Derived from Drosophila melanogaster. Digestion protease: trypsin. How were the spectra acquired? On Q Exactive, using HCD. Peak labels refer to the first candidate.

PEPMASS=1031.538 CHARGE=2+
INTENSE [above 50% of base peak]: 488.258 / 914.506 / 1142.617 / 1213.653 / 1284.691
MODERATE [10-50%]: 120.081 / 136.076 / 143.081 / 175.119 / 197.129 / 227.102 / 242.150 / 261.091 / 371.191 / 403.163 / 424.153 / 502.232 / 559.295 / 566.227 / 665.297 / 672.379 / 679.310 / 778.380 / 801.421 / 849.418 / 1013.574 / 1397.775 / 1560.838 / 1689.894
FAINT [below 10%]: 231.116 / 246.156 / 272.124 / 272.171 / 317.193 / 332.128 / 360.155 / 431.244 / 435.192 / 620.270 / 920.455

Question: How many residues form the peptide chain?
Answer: A total of 20 residues.

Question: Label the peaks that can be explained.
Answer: 175.119: y1 +R, 246.156: y2 +A, 317.193: y3 +A, 488.258: y5 +GN, 559.295: y6 +A, 672.379: y7 +L, 801.421: y8 +E, 914.506: y9 +L, 1013.574: y10 +V, 1142.617: y11 +E, 1213.653: y12 +A, 1284.691: y13 +A, 1397.775: y14 +L, 1560.838: y15 +Y, 1689.894: y16 +E, 143.081: b2 +AA, 242.150: b3 +V, 502.232: b5 +ME, 665.297: b6 +Y, 778.380: b7 +L, 849.418: b8 +A, 920.455: b9 +A, 231.116: VM internal, 261.091: ME internal, 272.124: AAE internal, 371.191: AAEV internal, 424.153: MEY internal, 136.076: imm Y

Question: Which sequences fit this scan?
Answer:
#1 AAVMEYLAAEVLELAGNAAR [0.99]

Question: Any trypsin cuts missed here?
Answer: No missed sites.